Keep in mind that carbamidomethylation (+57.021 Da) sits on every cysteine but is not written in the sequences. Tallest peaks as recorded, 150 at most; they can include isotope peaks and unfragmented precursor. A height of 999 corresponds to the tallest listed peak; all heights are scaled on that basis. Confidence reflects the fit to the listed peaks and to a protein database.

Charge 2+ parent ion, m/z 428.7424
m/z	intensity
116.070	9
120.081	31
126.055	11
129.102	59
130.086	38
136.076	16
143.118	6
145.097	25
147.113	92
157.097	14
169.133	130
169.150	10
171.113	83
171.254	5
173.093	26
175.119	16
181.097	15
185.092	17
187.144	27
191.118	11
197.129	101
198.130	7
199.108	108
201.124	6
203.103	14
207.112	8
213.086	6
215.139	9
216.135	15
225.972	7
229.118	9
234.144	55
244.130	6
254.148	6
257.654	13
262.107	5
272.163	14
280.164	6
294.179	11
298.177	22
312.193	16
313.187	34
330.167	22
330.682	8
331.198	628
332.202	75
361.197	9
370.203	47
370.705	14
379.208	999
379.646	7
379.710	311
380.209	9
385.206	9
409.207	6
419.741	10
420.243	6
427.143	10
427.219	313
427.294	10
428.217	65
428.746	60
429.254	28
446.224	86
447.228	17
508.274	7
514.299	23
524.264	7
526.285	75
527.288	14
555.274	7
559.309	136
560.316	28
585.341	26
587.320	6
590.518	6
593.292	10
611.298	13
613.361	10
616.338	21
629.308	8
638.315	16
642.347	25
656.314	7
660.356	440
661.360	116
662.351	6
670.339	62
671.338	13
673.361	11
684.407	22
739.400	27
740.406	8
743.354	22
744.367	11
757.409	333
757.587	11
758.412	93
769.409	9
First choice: VPTIDPSK
Confidence in the match: 99%
Precursor error: +0.1 ppm
Bond coverage: 7 of 7
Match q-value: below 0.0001
Measured neutral mass: 855.470 Da
Explained peaks: 129.102 y1-H2O | 130.086 y1-NH3 | 147.113 y1 | 157.097 int(PS-CO) | 169.133 a2 | 171.113 int(PT-CO) | 181.097 int(PT-H2O) | 185.092 int(PS) | 187.144 int(TI-CO) | 197.129 b2 | 198.130 b2 M+1 | 199.108 int(PT) | 201.124 int(ID-CO) | 213.086 int(DP) | 215.139 int(TI) | 216.135 y2-H2O | 229.118 int(ID) | 234.144 y2 | 280.164 b3-H2O | 294.179 int(PTI-H2O) | 298.177 b3 | 312.193 int(PTI) | 313.187 y3-H2O | 330.167 int(TID) | 330.682 y6²⁺ | 331.198 y3 | 332.202 y3 M+1 | 370.203 y7-H2O²⁺ | 370.705 y7-H2O²⁺ M+1 | 379.208 y7²⁺ | 379.710 y7²⁺ M+1 | 380.209 y7²⁺ M+2 | 419.741 precursor-H2O²⁺ | 420.243 precursor-H2O²⁺ M+1 | 427.219 int(PTID) | 428.217 y4-H2O | 446.224 y4 | 447.228 y4 M+1 | 508.274 b5-H2O | 526.285 b5 | 527.288 b5 M+1 | 559.309 y5 | 560.316 y5 M+1 | 642.347 y6-H2O | 660.356 y6 | 661.360 y6 M+1 | 739.400 y7-H2O | 740.406 y7-H2O M+1 | 757.409 y7 | 758.412 y7 M+1

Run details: The specimen is from Scophthalmus maximus. Sample conditions: material: liver lipid droplets; time: 48 hours post-injection; treatment: PBS injection (control). The digest was prepared with trypsin. The instrument was Q Exactive HF, and the fragmentation method was HCD.